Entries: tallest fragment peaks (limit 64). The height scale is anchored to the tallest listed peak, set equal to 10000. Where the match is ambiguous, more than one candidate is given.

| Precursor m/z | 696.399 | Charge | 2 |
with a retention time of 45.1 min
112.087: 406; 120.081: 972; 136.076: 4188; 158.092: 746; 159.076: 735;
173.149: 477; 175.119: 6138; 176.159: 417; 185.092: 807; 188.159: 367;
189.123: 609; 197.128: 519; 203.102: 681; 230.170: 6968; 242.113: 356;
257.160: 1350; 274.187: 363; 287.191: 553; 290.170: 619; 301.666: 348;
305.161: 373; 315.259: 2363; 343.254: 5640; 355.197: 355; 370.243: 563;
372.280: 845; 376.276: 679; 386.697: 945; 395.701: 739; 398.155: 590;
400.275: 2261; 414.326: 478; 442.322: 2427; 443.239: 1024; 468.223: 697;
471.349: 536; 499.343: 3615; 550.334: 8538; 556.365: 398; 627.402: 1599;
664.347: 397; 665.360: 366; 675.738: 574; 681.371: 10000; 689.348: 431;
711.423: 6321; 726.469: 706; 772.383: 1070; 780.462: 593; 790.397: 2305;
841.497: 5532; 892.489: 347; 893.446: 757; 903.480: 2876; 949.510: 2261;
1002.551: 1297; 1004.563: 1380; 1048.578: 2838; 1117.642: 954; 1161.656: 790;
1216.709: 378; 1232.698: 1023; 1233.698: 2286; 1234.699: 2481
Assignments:
y5 681.37
cleaved tag 230.17
b5 711.42
y1 175.12
immonium Y 136.08
b3 499.34
b2 400.28
immonium F 120.08
a2 372.28
y7 893.45
y1-NH3 158.09
y3-NH3 468.22
b1 287.19
a3 471.35
immonium R-NH3 112.09
y5-NH3 664.35
y2-NH3 305.16
Top candidate: [TMT6plex]-GLVPDPVYFR (secure)
Modifications: a TMT 6/10/11-plex tag on the N-terminus; Theoretical neutral mass: 1390.7812 Da; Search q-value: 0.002; Order not fixed by the main ion series: P4-D5, P6-F9
Looks chimeric with: [TMT6plex]-LVGGAVDYLVR (2+, m/z 695.92): y2 274.19, b2 442.32, y4 550.33, b4 556.37, b5 627.40, y5 665.36, b6 726.47, b7 841.50, y8 892.49, y9 949.51, b8 1004.56, y10 1048.58, b9 1117.64, b10 1216.71

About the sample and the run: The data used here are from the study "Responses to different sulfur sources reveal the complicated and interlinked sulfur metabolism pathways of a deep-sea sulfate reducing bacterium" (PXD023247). Taxon: Oceanidesulfovibrio marinus. The sample: run type: fraction series; strain: CS1; material: cells. Proteolytic enzyme: trypsin. Instrument used: Q Exactive Plus. Fragmentation used: HCD.